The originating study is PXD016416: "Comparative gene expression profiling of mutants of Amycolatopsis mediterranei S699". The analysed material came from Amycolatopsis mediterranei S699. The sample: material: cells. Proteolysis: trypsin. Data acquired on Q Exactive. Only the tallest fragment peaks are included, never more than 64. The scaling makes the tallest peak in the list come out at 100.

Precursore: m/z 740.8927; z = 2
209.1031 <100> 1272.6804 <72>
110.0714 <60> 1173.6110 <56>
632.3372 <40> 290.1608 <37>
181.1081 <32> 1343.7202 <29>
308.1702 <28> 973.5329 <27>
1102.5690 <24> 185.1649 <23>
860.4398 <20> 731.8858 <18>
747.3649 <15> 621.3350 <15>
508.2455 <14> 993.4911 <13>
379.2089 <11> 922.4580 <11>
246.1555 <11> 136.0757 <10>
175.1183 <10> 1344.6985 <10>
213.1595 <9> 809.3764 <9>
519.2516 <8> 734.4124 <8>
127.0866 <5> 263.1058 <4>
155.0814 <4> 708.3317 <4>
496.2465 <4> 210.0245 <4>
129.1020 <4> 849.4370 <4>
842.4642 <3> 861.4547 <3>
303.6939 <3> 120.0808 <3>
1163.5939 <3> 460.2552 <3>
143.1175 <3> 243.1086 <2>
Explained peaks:
imm(H) 110.0714
y1 175.1183
a2 181.1081
b2 209.1031
y2 246.1555
b3-H2O 290.1608
b3 308.1702
b4 379.2089
b5 508.2455
y5 519.2516
b6 621.3350
y6 632.3372
p-H2O 2+ 731.8858
b7 734.4124
y7 747.3649
b8 849.4370
y8 860.4398
y9 973.5329
y10 1102.5690
y11 1173.6110
y12 1272.6804
y13 1343.7202
Candidate: HAVAELLDLGSEAR
Match confidence: confident
Modified residues: none
Formula: C63H105N19O22
Error: +1.8 ppm
Intensity explained: 82%
Taxon: Amycolatopsis mediterranei
Order taken from the database: G10-E12